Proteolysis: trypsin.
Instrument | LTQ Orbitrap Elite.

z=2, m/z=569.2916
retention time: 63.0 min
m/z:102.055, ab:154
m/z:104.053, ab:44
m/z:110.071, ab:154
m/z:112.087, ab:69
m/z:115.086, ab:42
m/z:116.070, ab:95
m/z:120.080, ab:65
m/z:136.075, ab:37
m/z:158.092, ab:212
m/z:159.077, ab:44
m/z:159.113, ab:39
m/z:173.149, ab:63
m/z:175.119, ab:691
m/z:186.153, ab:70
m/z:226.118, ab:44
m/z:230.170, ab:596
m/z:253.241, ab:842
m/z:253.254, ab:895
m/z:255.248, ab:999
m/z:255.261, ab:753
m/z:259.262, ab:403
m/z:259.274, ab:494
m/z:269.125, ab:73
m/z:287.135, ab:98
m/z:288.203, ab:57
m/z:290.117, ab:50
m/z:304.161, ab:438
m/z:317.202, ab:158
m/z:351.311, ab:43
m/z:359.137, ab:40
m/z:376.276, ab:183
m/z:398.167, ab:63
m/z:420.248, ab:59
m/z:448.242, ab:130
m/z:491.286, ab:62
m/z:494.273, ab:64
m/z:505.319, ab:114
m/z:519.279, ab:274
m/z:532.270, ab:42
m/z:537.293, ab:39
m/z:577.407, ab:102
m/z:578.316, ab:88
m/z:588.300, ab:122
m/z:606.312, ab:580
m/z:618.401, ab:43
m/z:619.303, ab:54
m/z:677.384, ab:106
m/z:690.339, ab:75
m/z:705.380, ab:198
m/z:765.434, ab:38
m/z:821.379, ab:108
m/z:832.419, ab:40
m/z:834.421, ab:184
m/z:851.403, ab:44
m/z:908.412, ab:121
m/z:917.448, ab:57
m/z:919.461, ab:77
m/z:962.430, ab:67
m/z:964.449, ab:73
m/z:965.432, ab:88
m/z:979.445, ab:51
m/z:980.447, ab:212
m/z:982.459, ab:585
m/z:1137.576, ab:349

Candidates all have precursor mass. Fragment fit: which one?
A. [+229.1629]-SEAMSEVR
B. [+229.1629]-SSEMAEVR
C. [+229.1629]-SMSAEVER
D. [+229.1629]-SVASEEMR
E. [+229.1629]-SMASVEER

E, that is, [+229.1629]-SMASVEER. Matched b and y ions by option: 3 for A, 3 for B, 9 for C, 4 for D and 12 for E.

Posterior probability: 99%
Peak assignments:
* 102.055 = Imm-E
* 104.053 = Imm-M
* 112.087 = Imm-R-NH3
* 158.092 = y1-NH3
* 175.119 = y1
* 230.170 = whole tag
* 287.135 = y2-NH3
* 290.117 = int. MAS
* 304.161 = y2
* 317.202 = b1
* 420.248 = a2
* 448.242 = b2
* 491.286 = a3
* 519.279 = b3
* 532.270 = y4
* 578.316 = a4
* 588.300 = b4-H2O
* 606.312 = b4
* 619.303 = y5
* 677.384 = a5
* 690.339 = y6
* 705.380 = b5
* 821.379 = y7
* 834.421 = b6
* 1137.576 = prec